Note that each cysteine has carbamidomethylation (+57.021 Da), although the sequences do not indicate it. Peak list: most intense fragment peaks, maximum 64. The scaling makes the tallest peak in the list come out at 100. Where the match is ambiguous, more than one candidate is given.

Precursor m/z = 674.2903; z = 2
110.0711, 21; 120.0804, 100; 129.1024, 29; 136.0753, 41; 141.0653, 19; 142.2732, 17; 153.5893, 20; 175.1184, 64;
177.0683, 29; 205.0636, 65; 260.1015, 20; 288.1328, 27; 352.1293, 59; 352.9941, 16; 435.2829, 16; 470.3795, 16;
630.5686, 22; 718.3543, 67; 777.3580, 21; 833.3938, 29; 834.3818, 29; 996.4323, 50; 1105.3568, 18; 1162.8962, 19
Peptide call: M[+15.9949]GFYDGTTFHR
P(correct): 99%
Chemical formula: C60H82N16O18S
Monoisotopic mass: 1346.5714 Da
Intensity explained: 64%
Bond coverage: 5 of 10
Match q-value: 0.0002
From protein: Peptidyl-prolyl cis-trans isomerase (ppiC, A0A0K2GG93)
Taxon: Nitrospira moscoviensis
Peak assignments: 175.1184: y1 +R, 718.3543: y6, 833.3938: y7 +D, 205.0636: b2 +M[+15.9949]G, 352.1293: b3 +F, 141.0653: b2-CH4SO, 288.1328: b3-CH4SO, 177.0683: a2, 110.0711: Imm-H, 120.0804: Imm-F, 136.0753: Imm-Y

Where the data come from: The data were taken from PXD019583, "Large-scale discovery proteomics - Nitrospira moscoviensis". The origin of the sample is Nitrospira moscoviensis. Recorded for this sample: run type: fraction series; strain: M-1; genome: NZ_CP011801.1; material: cells; medium: NOB mineral salts medium with nitrite; setting: membrane bioreactor, steady state; extract: soluble protein fraction, high pH reversed-phase fractionated; fraction: high pH fraction 5. Protease used: trypsin. Instrument = Q Exactive.